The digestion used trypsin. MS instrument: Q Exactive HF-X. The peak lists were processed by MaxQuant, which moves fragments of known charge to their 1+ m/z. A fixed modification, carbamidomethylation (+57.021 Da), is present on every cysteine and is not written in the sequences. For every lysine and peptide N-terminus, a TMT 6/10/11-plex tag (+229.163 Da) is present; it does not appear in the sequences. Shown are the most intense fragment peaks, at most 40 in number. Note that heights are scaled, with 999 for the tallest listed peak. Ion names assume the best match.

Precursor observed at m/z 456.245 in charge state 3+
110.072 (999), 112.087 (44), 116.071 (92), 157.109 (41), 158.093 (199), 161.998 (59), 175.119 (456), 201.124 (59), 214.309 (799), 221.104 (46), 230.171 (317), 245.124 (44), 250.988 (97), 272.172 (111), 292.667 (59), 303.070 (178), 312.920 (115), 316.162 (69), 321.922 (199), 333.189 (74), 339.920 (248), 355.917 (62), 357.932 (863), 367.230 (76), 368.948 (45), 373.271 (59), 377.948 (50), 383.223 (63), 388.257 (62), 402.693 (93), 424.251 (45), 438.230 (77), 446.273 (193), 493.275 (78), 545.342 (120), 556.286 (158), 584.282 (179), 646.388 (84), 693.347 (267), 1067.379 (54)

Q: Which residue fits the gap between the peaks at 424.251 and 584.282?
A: Here the gap is 160.031, a match for cysteine (C) with carbamidomethylation with its residue mass of 160.031.

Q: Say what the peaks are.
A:
- imm H, 110.072
- y1, 175.119
- cleaved tag, 230.171
- y1-NH3, 158.093
- y4, 446.273
- b3, 584.282
- a3, 556.286
- y5, 545.342
- b5-H2O^2+, 402.693
- y6, 646.388
- b1, 367.230
- y3, 333.189
- y3-NH3, 316.162
- y7-H2O^2+, 383.223
- int(TV), 201.124
- b2, 424.251
- y2-NH3, 245.124
- imm R-NH3, 112.087
- y1-H2O, 157.109

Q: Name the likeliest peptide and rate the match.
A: HGCHTVIASR
ID confidence: high, 99%

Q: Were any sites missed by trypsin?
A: It has none.